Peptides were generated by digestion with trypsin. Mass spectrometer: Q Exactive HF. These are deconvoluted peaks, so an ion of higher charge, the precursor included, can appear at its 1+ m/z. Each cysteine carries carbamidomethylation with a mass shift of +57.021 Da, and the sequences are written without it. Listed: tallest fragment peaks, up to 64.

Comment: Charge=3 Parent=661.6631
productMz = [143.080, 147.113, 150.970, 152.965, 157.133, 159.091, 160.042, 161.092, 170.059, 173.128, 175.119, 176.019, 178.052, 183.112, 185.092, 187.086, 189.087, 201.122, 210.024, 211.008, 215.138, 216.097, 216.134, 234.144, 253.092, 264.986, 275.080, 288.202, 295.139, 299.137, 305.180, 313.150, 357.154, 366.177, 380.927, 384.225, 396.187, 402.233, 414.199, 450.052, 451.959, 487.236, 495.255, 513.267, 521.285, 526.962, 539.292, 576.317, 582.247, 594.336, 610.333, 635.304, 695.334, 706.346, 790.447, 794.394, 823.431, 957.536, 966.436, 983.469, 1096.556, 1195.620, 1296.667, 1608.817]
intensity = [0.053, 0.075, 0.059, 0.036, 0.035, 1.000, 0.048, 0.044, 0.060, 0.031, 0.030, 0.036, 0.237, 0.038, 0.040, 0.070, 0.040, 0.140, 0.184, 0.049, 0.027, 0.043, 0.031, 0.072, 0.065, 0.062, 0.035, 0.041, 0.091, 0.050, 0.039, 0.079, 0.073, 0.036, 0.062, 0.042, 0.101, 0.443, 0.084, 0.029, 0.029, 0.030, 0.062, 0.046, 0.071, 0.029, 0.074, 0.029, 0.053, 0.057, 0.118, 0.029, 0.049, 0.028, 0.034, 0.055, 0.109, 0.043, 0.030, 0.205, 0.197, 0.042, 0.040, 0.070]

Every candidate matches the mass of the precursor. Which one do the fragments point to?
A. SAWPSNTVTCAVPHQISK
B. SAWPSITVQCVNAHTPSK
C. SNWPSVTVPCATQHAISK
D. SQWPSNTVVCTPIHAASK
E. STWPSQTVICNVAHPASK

Candidate E: STWPSQTVICNVAHPASK. The b and y ions that match come to 2 for A, 2 for B, 2 for C, 4 for D and 13 for E.

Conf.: 99%
Identified fragments:
147.113 → y1
159.091 → imm W
161.092 → a2
173.128 → TV-28 internal
183.112 → TV-18 internal
185.092 → PS internal
189.087 → b2
201.122 → TV internal
216.097 → SQ internal
216.134 → y2-18
234.144 → y2
275.080 → CN internal
295.139 → PSQ-18 internal
305.180 → y3
313.150 → PSQ internal
357.154 → b3-18
384.225 → y4-18
402.233 → y4
414.199 → PSQT internal
513.267 → PSQTV internal
521.285 → y5-18
539.292 → y5
610.333 → y6
823.431 → y8
966.436 → y9-17
983.469 → y9
1096.556 → y10
1195.620 → y11
1296.667 → y12
1608.817 → y15